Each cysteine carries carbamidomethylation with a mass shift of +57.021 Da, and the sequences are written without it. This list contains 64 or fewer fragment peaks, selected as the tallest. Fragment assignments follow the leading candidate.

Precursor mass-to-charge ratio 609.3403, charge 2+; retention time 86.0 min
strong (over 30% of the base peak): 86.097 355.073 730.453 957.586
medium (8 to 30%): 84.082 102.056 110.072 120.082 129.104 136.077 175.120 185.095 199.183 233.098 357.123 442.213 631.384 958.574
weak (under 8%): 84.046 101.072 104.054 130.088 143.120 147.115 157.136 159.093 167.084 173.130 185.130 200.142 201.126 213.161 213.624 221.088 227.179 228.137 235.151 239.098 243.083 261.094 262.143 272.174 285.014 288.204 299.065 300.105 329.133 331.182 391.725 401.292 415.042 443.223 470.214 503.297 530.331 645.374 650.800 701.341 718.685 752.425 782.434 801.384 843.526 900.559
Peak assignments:
175.12: y1
288.20: y2
401.29: y3
530.33: y4
631.38: y5
730.45: y6
843.53: y7
900.56: y8
957.59: y9
261.09: b2
243.08: b2-H2O
300.11: b3-H2O
357.12: b4-H2O
470.21: b5-H2O
102.06: a1
233.10: a2
173.13: VT-CO internal
199.18: LI-CO internal
201.13: VT internal
213.16: IV internal
227.18: LI internal
228.14: GGI internal
84.05: imm. E-H2O
86.10: imm. L/I
104.05: imm. M
Candidate sequences: {"EMGGIVTELIR": 0.99}
Chemical formula: C52H92N14O17S | Mass error: +14.4 ppm | Explained intensity: 55% | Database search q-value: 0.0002 | Taxon: Homo sapiens | Precursor neutral mass: 1216.666 Da | Termini: one end was not made by the enzyme | Residues whose order the peaks leave open: E1-M2

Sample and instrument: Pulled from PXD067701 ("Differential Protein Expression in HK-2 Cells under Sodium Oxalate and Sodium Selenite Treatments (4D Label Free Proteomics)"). The sample was taken from Homo sapiens. Experimental condition: strain: HK-2; material: cells. Digested with trypsin. MS/MS on Q Exactive, fragmentation by HCD.